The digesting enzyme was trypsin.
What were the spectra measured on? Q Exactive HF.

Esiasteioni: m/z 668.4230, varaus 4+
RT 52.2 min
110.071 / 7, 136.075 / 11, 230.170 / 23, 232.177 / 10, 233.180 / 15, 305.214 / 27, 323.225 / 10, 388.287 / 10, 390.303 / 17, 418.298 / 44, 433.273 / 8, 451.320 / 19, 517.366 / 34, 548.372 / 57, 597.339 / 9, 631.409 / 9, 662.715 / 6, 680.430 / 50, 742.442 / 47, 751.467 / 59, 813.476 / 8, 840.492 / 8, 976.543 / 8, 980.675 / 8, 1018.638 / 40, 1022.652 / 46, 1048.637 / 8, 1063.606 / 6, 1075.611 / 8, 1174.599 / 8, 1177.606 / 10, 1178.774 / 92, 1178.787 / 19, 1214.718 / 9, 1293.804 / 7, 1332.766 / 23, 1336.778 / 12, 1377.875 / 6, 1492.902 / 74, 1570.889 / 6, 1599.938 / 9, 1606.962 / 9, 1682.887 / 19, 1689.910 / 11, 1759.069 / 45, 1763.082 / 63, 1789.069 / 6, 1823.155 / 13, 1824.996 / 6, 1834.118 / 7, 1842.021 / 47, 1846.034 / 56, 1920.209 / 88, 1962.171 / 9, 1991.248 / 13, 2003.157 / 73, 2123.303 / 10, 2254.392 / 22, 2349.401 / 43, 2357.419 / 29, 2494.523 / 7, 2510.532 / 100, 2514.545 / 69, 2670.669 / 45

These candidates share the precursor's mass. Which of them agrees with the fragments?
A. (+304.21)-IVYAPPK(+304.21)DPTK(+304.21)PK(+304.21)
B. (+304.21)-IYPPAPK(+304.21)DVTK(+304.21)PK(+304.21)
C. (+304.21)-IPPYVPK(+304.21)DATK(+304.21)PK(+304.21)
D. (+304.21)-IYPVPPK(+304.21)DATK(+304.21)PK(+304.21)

Answer A: (+304.21)-IVYAPPK(+304.21)DPTK(+304.21)PK(+304.21). A count of matched b and y ions gives 15 for A, 5 for B, 5 for C and 5 for D.

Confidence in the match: 99%
What each peak is:
y1 451.320
y2 548.372
y3 980.675
y5 1178.774
y6 1293.804
y8 1823.155
y9 1920.209
y10 1991.248
b1 418.298
b2 517.366
b3 680.430
b4 751.467
b7 1377.875
b8 1492.902
b11 2123.303
a1 390.303
prec 2670.669
internal PTK(+304.21) 631.409
internal PPK(+304.21)D 742.442
immonium Y 136.075
intact tag 305.214